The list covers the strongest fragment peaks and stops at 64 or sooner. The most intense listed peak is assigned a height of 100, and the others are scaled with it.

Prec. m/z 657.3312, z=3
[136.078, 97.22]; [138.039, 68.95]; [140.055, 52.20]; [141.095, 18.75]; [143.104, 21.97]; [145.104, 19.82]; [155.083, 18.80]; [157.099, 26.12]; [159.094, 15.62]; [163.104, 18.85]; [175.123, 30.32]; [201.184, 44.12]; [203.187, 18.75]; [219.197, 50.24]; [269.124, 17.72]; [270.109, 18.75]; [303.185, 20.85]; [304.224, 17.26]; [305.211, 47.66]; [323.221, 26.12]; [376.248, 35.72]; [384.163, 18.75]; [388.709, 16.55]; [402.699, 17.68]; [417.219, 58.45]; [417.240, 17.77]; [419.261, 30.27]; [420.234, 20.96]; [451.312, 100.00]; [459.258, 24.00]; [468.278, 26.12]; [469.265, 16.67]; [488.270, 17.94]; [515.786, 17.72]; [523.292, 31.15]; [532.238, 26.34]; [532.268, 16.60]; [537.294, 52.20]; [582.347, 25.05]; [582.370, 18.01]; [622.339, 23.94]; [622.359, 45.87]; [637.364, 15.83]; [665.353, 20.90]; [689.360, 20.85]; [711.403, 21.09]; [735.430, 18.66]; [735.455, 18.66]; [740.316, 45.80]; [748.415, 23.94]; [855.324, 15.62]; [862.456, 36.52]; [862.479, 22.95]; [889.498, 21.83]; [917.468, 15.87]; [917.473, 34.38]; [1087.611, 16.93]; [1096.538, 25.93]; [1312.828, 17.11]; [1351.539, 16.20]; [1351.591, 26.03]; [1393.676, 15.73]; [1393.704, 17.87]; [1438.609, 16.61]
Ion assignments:
* 451.31 = y1
* 136.08 = immonium Y
* 305.21 = whole tag
* 862.46 = b5
* 419.26 = b1
* 1096.54 = b7
* 748.42 = b4
* 711.40 = y3
* 488.27 = b2-H2O
Possible sequences:
1) [iTRAQ8plex]-NSLENYAYEMK[iTRAQ8plex] [almost certain, 99%]
PTMs: an iTRAQ 8-plex tag on the N-terminus and an iTRAQ 8-plex tag on K11 | Molecular formula: C73[13C]14H136N20[15N]2O27S | Calculated monoisotopic mass: 1969.0076 Da | Error: -18.2 ppm | Explained intensity: 22% | Backbone bonds with an ion: 6 of 10 | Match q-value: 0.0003 | Observed mass: 1968.972 Da | Order taken from the database: S2-E4, Y6-A7, E9-M10

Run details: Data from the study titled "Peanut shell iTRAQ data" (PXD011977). Sample origin: Arachis hypogaea. The sample: run type: fraction series; material: shell; extract: high-pH reversed-phase peptide fraction; itraq channels: mixed treatment conditions. The proteins were cleaved with trypsin. The mass spectrometer was TripleTOF 5600.